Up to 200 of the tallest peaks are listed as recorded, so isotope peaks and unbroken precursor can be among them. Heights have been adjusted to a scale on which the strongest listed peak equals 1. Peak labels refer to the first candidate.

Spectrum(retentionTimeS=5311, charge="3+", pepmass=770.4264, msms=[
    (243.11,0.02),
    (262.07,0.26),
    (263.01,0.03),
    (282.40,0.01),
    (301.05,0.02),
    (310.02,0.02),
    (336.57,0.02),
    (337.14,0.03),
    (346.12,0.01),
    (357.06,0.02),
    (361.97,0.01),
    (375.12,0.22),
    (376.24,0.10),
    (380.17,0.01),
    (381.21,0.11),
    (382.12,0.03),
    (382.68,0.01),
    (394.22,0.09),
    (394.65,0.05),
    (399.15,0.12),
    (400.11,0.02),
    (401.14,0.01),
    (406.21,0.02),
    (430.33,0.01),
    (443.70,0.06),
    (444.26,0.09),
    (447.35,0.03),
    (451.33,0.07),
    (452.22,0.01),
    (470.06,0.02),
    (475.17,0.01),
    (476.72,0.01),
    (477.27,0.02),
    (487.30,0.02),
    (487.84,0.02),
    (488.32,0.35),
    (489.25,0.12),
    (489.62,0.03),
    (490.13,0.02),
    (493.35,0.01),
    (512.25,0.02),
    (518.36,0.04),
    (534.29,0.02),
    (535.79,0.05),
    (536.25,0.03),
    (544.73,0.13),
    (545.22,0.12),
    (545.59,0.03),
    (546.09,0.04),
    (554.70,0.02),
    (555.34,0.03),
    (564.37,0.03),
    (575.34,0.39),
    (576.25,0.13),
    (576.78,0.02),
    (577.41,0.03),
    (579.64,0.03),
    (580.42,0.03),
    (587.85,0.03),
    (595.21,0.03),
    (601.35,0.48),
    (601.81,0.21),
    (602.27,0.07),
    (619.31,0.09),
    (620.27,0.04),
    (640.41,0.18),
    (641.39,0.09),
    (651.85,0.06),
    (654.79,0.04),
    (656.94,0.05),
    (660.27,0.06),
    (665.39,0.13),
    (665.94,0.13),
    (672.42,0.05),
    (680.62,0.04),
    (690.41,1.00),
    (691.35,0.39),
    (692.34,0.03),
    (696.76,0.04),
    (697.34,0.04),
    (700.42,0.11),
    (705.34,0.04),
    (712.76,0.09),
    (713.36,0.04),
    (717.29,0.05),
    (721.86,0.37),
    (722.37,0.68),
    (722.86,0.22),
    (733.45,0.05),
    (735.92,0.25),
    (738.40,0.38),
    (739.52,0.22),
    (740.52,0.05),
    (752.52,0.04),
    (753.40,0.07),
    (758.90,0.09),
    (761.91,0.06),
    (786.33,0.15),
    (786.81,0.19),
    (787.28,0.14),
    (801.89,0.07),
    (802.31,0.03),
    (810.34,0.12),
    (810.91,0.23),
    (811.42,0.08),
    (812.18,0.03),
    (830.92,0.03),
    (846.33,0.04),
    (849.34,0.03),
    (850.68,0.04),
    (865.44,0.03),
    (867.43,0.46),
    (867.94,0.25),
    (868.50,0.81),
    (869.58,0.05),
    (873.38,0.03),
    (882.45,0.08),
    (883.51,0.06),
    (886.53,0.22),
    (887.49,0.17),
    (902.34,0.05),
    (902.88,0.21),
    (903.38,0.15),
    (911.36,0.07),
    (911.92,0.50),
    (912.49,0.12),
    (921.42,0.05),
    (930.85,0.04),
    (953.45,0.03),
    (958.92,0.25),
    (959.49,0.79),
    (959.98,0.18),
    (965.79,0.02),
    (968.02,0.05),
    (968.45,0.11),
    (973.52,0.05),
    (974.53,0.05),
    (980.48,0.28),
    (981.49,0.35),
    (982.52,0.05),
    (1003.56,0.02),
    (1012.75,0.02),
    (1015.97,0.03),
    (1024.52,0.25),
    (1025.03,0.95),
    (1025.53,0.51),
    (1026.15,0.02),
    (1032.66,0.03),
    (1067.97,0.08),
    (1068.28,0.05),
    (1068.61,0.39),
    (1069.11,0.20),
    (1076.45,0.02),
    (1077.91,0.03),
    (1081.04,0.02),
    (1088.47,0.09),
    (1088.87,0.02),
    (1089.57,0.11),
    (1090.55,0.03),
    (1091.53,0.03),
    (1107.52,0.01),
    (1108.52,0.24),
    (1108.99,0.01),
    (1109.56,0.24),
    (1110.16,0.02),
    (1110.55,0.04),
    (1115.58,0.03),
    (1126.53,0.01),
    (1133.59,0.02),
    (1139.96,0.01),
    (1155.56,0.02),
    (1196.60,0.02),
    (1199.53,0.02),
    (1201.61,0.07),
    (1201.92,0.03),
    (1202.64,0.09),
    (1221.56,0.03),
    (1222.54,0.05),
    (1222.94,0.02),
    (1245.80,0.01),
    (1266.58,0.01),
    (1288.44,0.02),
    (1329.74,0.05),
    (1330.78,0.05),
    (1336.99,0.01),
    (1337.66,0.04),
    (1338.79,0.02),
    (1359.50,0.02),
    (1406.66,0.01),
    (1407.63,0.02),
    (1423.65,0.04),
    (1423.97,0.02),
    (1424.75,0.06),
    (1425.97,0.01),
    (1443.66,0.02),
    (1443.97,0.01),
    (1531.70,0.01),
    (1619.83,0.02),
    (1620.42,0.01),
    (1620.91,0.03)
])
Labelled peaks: 262.07 (y2); 375.12 (y3); 488.32 (y4); 575.34 (y5); 738.40 (y6); 867.43 (y7); 980.48 (y8); 1108.52 (y9); 1423.65 (y12); 761.91 (y13^2+); 1619.83 (y14); 810.91 (y14^2+); 447.35 (b2); 518.36 (b3); 619.31 (b4); 690.41 (b5); 394.22 (b6^2+); 886.53 (b7); 973.52 (b8); 1088.47 (b9); 544.73 (b9^2+); 1201.61 (b10); 601.81 (b10^2+); 1329.74 (b11); 665.39 (b11^2+); 722.37 (b12^2+); 786.81 (b13^2+); 867.94 (b14^2+); 911.92 (b15^2+); 968.45 (b16^2+); 1025.03 (b17^2+); 1067.97 (b18^2+); 672.42 (b5-H2O); 1424.75 (b12-H2O); 712.76 (y12^2+ or b12-H2O^2+); 489.25 (y4 M+1); 576.25 (y5 M+1); 620.27 (b4 M+1); 691.35 (b5 M+1); 739.52 (y6 M+1); 1330.78 (b11 M+1)
Suggested sequence: (+304.21)-AAATAPVSDLQIEYSLISR
Posterior probability: 99%
Next best: none
Modified residues: a TMTpro tag on the N-terminus | Elemental formula: C96[13C]7H170N24[15N]2O33 | Precursor error: -1.1 ppm | Share of listed intensity explained: 44% | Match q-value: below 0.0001 | Source protein: Aldo-keto reductase (KY5_2601, A0A291Q7E4) | Protein positions: 168-186 | Taxon: Streptomyces formicae | Residues the ladder does not order: A1-A2

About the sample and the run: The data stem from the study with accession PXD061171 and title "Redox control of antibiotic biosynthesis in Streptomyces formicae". Organism: Streptomyces formicae. Sample conditions: material: whole-cell biomass; medium: SFM agar; time: 5 days growth. The digestion used trypsin. MS instrument: Orbitrap Eclipse | fragmentation: CID. Fragment m/z values are accurate only to about 0.5.